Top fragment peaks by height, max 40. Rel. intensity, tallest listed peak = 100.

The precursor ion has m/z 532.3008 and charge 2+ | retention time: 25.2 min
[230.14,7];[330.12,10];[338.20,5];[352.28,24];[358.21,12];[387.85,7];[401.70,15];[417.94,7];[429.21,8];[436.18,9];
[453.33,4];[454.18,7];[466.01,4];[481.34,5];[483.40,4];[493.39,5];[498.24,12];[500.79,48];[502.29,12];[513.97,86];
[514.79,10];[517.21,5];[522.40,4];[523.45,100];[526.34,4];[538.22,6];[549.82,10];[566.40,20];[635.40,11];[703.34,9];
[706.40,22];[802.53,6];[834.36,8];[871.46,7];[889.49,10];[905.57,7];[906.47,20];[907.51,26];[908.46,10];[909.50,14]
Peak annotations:
- y4, 498.24
- y5 +H, 635.40
- y6 +A, 706.40
- b1 +[TMT6plex]-Q, 358.21
- b2 +A, 429.21
- b3 +H, 566.40
- b4 +H, 703.34
- b4++, 352.28
- b5 +V, 802.53
- b5++, 401.70
- b6 +S, 889.49
- y4-NH3, 481.34
- b6-H2O, 871.46
- a1, 330.12
- a3, 538.22
- precursor-H2O++, 523.45
ID: [TMT6plex]-QAHHVSR
Confidence: 99%
Also possible: none
PTMs: a TMT 6/10/11-plex tag on the N-terminus; Calculated monoisotopic mass: 1062.5886 Da; Bonds covered: 6 of 6; Stretches of unproven order: none

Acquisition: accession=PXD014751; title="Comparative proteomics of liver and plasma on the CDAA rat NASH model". This one is from Rattus norvegicus. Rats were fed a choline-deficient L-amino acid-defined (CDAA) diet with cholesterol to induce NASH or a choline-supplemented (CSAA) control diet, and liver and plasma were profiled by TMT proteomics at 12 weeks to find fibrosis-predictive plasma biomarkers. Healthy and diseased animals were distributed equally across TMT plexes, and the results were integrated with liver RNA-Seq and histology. Sample conditions: strain: Han Wistar (RjHan:WI); time: 12 weeks on diet; diet: CDAA and CSAA animals mixed in one TMT plex. Proteins were subjected to digestion with trypsin. Instrument: Orbitrap Fusion Lumos; fragmentation: CID. Expect fragment mass errors of up to 0.5 m/z.